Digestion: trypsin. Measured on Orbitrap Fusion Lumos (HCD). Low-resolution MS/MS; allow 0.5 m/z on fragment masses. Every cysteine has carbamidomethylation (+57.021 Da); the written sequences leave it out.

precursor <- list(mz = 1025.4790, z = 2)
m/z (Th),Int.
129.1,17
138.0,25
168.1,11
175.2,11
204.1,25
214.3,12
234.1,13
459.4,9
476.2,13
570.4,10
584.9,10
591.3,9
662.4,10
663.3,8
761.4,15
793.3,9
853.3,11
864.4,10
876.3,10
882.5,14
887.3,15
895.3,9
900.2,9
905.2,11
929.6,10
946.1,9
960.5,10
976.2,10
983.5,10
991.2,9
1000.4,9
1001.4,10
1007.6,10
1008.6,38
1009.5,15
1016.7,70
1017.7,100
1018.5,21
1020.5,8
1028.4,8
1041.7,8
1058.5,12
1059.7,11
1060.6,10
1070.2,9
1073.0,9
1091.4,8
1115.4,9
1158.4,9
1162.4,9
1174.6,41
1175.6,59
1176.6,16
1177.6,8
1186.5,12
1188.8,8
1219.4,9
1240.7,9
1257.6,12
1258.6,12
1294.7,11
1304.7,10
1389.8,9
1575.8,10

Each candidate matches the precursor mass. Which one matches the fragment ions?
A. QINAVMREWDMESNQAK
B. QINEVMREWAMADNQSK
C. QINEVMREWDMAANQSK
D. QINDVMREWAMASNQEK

B, peptide QINEVMREWAMADNQSK. How many b and y ions does each candidate match? 2 for A, 10 for B, 6 for C and 2 for D.

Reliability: 0.99
Fragment ions: 234.1 is y2, 476.2 is y4, 591.3 is y5, 662.4 is y6, 793.3 is y7, 864.4 is y8, 905.2 is y15++, 1000.4 is b8, 1186.5 is b9, 1257.6 is b10, 129.1 is y1-H2O, 853.3 is b7-H2O, 983.5 is b8-NH3, 1240.7 is b10-NH3, 214.3 is a2, 1016.7 is precursor-H2O++